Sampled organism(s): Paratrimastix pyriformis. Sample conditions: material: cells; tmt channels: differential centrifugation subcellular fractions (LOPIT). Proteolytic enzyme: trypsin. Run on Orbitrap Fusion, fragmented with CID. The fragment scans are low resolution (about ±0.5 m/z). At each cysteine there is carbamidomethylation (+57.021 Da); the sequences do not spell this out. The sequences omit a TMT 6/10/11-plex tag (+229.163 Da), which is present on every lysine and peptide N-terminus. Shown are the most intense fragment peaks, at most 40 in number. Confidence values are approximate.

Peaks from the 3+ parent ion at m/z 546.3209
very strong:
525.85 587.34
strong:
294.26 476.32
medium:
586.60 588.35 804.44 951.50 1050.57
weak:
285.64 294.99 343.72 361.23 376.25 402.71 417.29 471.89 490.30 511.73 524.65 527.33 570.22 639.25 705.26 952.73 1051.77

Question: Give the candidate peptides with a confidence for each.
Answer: NTPYVFVPNK
Probability: 99%

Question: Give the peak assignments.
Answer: [(525.85, "b(7)^2"), (587.34, "y(3)"), (294.26, "y(3)^2"), (476.32, "b(6)^2"), (1050.57, "b(7)"), (951.50, "b(6)"), (588.35, "y(3)+i"), (804.44, "b(5)"), (343.72, "y(4)^2"), (490.30, "y(2)"), (1051.77, "b(7)+i"), (402.71, "b(5)^2"), (376.25, "y(1)")]

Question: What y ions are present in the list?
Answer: y1, y2, y3 and y4.